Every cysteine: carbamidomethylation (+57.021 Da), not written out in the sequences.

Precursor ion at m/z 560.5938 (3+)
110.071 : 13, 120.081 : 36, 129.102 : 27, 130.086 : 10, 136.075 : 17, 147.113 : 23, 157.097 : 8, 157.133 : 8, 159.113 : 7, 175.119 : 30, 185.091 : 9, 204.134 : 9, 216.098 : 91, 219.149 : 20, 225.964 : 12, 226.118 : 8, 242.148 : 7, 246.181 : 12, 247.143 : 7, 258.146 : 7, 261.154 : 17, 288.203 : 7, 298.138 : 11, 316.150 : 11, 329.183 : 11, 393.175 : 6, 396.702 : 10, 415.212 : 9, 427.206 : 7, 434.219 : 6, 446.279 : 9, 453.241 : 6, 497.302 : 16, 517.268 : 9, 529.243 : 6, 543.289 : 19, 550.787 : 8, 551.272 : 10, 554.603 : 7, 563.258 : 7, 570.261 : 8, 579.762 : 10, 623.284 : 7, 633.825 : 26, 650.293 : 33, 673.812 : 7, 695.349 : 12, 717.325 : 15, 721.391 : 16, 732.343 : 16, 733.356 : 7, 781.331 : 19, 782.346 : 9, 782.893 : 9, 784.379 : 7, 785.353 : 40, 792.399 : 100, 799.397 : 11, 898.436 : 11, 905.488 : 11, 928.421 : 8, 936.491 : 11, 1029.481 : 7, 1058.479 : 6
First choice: VFSTSTEECVHDLR - confident
Modifications: only the fixed ones
Formula: C70H110N20O26S
Calculated monoisotopic mass: 1678.7621 Da
Matched intensity: 19%
Bonds covered: 9 of 13
Measured neutral mass: 1678.760 Da
Residues the ladder does not order: V1-F2, C9-D12
Explained peaks:
  175.12 y1+
  288.20 y2+
  799.40 y6+
  928.42 y7+
  529.24 y8++
  579.76 y9++
  623.28 y10++
  673.81 y11++
  717.33 y12++
  247.14 b2+
  782.35 y13-NH3++
  219.15 a2+
  110.07 imm H
  120.08 imm F
Looks chimeric with: SQSRPNDIMSEVCR, 3+, precursor 560.26. Ions: b2+ 216.10, y3+ 434.22, y4+ 563.26, y5+ 650.29, y6+ 781.33, b7+ 785.35, b8+ 898.44, b9+ 1029.48

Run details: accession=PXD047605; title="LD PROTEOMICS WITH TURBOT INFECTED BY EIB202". Biological source: Scophthalmus maximus. Protein digestion was performed with trypsin. Fragmentation: HCD; instrument: Q Exactive HF.